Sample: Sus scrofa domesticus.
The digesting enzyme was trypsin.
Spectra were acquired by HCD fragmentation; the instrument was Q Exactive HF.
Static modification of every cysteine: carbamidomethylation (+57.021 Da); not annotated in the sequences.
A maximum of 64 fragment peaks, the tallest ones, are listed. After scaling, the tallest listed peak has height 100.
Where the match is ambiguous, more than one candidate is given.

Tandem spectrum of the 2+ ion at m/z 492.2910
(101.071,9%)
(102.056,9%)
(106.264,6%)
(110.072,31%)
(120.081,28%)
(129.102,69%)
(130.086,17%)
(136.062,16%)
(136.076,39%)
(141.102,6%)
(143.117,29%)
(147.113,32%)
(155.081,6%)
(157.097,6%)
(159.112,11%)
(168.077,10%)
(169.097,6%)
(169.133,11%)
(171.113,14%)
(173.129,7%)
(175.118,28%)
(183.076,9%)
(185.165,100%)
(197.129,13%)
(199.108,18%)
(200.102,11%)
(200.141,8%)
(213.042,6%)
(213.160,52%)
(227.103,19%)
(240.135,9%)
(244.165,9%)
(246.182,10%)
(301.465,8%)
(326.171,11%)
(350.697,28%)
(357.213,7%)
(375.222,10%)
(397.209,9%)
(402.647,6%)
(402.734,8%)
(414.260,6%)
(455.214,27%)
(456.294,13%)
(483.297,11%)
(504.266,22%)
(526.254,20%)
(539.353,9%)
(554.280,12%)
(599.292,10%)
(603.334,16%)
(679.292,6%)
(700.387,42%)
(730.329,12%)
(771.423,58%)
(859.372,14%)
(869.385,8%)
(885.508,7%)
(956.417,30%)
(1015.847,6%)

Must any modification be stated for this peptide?
No, nothing to report.

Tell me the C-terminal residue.
The residue is lysine (K).

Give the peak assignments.
y_1 = 147.113, y_2 = 246.182, y_3 = 375.222, y_4 = 504.266, y_5 = 603.334, y_6 = 700.387, y_6 2+ = 350.697, y_7 = 771.423, b_2 = 213.160, y_1-H2O = 129.102, y_1-NH3 = 130.086, y_3-H2O = 357.213, a_2 = 185.165, int PVE = 326.171, int APVE = 397.209, int PVEE = 455.214, int PVEEV = 554.280, imm E = 102.056

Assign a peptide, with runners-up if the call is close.
VIAPVEEVK [near certain]

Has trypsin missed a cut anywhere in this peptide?
Zero missed sites.